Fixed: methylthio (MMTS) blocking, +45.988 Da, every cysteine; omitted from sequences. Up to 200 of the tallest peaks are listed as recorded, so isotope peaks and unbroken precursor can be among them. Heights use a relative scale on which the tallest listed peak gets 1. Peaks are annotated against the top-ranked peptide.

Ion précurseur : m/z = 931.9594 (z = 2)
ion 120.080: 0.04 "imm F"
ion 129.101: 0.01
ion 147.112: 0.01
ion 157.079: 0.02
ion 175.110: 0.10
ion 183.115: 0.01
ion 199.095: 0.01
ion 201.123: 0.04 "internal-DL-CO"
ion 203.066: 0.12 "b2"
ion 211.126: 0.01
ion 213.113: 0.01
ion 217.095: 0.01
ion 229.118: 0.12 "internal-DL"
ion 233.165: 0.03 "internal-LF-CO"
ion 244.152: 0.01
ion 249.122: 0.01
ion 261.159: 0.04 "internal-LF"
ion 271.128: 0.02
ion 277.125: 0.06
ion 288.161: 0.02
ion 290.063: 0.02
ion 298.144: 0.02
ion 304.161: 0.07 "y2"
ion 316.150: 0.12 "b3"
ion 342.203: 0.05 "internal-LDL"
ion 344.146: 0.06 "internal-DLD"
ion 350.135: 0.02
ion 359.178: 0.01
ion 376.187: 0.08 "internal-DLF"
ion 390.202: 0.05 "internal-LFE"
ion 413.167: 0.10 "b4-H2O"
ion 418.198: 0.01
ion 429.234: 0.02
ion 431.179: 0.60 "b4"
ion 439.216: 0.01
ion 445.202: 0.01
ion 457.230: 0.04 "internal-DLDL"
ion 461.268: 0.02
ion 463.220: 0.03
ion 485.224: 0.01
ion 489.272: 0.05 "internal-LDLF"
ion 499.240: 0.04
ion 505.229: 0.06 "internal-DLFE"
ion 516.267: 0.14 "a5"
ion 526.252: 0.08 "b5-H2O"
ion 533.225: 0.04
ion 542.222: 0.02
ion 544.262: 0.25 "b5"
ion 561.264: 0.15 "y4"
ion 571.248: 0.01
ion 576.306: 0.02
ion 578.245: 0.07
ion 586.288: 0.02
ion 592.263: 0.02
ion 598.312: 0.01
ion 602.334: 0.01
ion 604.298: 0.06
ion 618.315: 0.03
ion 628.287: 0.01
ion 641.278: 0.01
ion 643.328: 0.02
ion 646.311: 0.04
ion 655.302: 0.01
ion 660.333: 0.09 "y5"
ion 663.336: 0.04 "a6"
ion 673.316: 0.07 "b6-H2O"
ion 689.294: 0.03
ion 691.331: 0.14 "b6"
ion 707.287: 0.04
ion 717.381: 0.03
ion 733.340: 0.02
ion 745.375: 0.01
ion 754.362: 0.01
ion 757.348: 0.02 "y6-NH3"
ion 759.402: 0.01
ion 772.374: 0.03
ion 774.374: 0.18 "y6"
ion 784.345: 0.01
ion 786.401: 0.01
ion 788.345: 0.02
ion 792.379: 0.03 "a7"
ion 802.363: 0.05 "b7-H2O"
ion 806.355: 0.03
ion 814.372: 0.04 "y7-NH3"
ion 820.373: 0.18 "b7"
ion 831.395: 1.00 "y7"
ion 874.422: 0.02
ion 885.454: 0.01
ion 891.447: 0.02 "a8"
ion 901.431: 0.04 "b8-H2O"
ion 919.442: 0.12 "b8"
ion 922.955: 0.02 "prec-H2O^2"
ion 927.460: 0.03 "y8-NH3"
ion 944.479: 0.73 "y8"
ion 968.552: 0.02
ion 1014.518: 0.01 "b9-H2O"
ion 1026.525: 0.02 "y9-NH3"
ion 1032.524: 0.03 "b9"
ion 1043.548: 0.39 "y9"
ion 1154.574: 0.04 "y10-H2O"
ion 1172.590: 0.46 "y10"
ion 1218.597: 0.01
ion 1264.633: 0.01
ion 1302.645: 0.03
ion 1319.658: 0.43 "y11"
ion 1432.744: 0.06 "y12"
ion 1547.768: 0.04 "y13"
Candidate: SDLDLFEVLGNVEQER
Estimated probability: 99%
Alternatives: none
Calculated mass: 1861.9058 Da | Mass error: -0.8 ppm | Matched intensity: 84% | Observed mass: 1861.904 Da

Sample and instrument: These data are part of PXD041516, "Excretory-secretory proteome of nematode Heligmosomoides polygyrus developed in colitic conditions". The material is from Heligmosomoides polygyrus bakeri. Sample details: material: excretory-secretory products; time: L4 stage (6 days post infection). Cleavage enzyme: trypsin. Acquired on LTQ Orbitrap Elite.